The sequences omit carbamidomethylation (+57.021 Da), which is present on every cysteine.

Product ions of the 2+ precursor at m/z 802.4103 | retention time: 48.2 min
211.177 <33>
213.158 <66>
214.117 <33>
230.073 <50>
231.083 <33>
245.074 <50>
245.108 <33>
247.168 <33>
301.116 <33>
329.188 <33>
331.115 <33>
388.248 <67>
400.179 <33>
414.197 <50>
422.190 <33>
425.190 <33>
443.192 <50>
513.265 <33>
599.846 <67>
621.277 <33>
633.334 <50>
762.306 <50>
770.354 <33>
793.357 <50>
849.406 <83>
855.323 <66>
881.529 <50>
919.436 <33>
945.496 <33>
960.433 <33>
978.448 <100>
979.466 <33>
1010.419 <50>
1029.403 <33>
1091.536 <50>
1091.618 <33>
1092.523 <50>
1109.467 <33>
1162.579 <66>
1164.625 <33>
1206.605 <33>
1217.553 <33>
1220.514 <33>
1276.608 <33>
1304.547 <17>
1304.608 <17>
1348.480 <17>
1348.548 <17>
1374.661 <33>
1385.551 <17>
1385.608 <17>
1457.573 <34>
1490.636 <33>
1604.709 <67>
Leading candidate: VLDNAIETDNMIQK
Match probability: 90%
Close rivals: none
PTMs: none
Mass error: +8.6 ppm
Bonds covered: 8 of 13
Measured neutral mass: 1602.806 Da
Stretches of unproven order: V1-L2, T8-D9, N10-M11, I12-K14
Peak labels:
y8 978.448
y7 849.406
y3 388.248
b2 213.158
y10 1162.579
y9 1091.536
internal LDNA 414.197
y5 633.334
b5 513.265
y8-H2O 960.433
y11 1276.608

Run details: Species of origin: Oncorhynchus mykiss. Rainbow trout were bath-exposed to Yersinia ruckeri biotype 1 (CSF007-82) or biotype 2 (A7959-11), or mock-exposed to sterile broth, and the posterior intestinal mucosa was sampled to profile proteome changes. Pools of three fish form three biological replicates per group; these runs are the information-dependent acquisition runs at 3 days post exposure. The sample: material: posterior intestinal mucosa; treatment: mock exposure (sterile tryptic soya broth); time: 3 days post exposure; extract: FASP tryptic digest. The enzyme used for digestion was trypsin. The mass spectrometer was TripleTOF 5600.